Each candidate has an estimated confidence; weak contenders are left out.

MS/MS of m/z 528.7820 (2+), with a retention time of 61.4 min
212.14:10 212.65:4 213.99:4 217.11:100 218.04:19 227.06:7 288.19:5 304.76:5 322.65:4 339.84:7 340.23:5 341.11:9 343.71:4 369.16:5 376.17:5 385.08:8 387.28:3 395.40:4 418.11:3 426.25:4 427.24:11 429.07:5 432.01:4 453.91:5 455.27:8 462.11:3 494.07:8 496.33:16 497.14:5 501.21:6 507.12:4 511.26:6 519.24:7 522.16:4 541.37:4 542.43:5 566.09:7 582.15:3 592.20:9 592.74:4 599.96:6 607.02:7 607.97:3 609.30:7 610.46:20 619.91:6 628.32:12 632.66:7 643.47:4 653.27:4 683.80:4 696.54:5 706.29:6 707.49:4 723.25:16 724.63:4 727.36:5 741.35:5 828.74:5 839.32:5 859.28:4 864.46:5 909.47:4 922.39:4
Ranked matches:
1. NPEISSLVPT [almost certain, 99%]
Modified residues: none
Chemical formula: C46H77N11O17
Calculated monoisotopic mass: 1055.5499 Da
Share of listed intensity explained: 36%
Backbone bonds with an ion: 6 of 9
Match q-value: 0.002
Observed mass: 1055.549 Da
Ions assigned: b2 at 212.14, y2 at 217.11, b3 at 341.11, a4 at 426.25, b5 at 541.37, b6-18 at 610.46, b6 at 628.32, b7-18 at 723.25, b7 at 741.35

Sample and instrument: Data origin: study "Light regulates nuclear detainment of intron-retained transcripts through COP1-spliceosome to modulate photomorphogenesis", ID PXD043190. Sample: Arabidopsis thaliana. Sample details: genotype: DCS5 overexpression (YFP tag); treatment: immunoprecipitation bait DCS5 (YFP tag). Digestion of the proteins employed trypsin. For these measurements the instrument was Orbitrap Fusion and fragmentation was done by HCD. Expect fragment mass errors of up to 0.5 m/z.